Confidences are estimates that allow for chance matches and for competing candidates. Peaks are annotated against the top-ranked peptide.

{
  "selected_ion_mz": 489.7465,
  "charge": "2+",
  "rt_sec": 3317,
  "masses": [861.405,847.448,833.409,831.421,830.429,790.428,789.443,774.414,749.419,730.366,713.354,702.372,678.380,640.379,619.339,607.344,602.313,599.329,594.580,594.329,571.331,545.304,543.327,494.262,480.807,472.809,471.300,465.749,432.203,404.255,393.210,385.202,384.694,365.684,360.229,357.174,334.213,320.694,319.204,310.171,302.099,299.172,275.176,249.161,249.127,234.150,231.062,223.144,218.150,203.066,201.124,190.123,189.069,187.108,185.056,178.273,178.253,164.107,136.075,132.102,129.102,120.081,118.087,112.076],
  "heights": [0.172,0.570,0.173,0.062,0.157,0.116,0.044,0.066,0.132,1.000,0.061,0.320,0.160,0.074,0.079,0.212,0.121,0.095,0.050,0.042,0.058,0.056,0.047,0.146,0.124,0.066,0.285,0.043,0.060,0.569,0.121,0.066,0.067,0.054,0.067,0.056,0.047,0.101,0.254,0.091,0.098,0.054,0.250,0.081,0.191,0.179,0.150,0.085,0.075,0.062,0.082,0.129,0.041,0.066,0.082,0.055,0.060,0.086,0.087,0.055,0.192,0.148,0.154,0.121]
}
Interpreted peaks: y1 at 118.09; b2 at 189.07; y2 at 249.13; int(LGQ) at 299.17; b7-NH3++ at 357.17; b7++ at 365.68; b4 at 432.20; b6 at 602.31; a7 at 702.37; b7-NH3 at 713.35; b7 at 730.37; y7 at 790.43; y8-NH3 at 830.43; a8 at 833.41; y8 at 847.45; b8 at 861.41
Best hit: MGSRLGQMV
Match probability: 99%
Elemental formula: C39H71N13O12S2; Calculated monoisotopic mass: 977.4787 Da; Precursor mass error: -0.2 ppm; Bond coverage: 6 of 8; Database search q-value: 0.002; Protein's organism: Homo sapiens; Stretches of unproven order: S3-R4, L5-G6

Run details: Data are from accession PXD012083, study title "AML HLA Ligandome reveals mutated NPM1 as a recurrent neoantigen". The sample was obtained from Homo sapiens. Recorded for this sample: clinical group: acute myeloid leukemia; extract: HLA-bound peptides (immunoprecipitation). Proteolytic digestion was not part of the sample preparation. Fragmentation | HCD.